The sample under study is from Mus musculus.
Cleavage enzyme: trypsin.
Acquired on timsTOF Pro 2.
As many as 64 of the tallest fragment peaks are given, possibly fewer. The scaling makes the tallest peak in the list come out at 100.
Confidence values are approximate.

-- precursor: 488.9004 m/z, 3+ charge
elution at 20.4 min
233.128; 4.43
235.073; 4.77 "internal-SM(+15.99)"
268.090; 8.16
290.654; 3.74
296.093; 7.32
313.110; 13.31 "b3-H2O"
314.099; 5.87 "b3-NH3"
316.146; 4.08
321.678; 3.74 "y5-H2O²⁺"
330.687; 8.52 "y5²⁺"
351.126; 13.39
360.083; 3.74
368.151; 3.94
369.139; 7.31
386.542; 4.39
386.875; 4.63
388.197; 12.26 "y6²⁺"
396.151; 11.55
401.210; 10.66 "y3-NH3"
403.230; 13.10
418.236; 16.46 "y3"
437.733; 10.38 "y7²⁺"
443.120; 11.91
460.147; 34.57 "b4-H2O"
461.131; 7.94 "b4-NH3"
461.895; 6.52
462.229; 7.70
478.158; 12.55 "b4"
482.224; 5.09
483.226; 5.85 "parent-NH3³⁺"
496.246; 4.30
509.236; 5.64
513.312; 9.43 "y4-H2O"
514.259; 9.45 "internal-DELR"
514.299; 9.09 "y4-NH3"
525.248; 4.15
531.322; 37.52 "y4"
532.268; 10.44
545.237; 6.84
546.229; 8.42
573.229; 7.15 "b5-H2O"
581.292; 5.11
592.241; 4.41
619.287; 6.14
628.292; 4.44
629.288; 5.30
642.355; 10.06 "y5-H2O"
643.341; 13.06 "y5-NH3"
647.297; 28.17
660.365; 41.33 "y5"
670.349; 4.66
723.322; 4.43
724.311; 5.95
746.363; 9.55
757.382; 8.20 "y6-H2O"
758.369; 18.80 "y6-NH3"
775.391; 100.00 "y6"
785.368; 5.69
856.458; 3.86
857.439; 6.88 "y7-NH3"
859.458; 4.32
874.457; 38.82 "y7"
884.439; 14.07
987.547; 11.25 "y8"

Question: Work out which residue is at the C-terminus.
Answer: Lysine, symbol K.

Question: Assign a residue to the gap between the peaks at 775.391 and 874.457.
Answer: A gap of 99.066 fits valine (V), residue mass 99.068.

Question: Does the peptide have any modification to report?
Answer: Yes, namely oxidation on M4.

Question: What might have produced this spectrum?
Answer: QDSM(+15.99)LVDELRDK, 0.99